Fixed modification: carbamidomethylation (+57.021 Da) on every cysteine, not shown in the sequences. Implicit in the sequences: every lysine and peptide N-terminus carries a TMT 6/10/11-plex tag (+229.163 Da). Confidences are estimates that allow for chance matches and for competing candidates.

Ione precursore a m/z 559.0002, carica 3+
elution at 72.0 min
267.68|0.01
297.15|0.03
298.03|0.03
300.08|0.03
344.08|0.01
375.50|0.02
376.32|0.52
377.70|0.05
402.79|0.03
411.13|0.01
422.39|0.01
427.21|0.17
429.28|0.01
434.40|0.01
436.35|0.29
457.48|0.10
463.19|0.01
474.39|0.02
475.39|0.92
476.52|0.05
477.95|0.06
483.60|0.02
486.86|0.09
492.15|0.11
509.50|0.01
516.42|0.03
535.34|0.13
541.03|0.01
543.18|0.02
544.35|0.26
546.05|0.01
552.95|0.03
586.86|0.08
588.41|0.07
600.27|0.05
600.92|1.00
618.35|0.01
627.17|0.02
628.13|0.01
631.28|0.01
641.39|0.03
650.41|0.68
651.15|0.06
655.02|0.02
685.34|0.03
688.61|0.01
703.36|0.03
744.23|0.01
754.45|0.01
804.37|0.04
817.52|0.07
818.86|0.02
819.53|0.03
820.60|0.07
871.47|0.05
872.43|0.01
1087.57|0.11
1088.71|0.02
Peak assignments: 376.32 -> y1, 377.70 -> b5-18^2+, 402.79 -> y5^2+, 427.21 -> b6-18^2+, 436.35 -> b6^2+, 457.48 -> b2 or y2-18, 475.39 -> y2, 476.52 -> y2 isotope, 477.95 -> b7-18^2+, 486.86 -> b7^2+ or y7-18^2+, 535.34 -> b8-18^2+, 544.35 -> b8^2+, 588.41 -> y3, 600.92 -> b9^2+, 641.39 -> b10-18^2+, 650.41 -> b10^2+, 685.34 -> b4, 703.36 -> y4, 804.37 -> y5, 871.47 -> b6, 872.43 -> b6 isotope, 1087.57 -> b8, 1088.71 -> b8 isotope
Proposed sequence: NLPMSVTDIVK - near certain
Calculated mass: 1673.9792 Da
Error: -0.2 ppm
Matched intensity: 84%
Bonds covered: 6 of 10
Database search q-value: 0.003
Protein's organism: Mus musculus
Observed mass: 1673.979 Da

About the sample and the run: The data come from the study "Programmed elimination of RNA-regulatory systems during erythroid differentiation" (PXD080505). Species listed for the study: Homo sapiens and Mus musculus. Experimental condition: material: sorted blood reticulocytes; method: TMT multiplexed, SPS-MS3 with FAIMS; fraction: BPRP fraction 01. Peptides were produced with trypsin as the protease. Ions fragmented via CID. Fragments were measured at unit resolution, so match them within 0.5 m/z.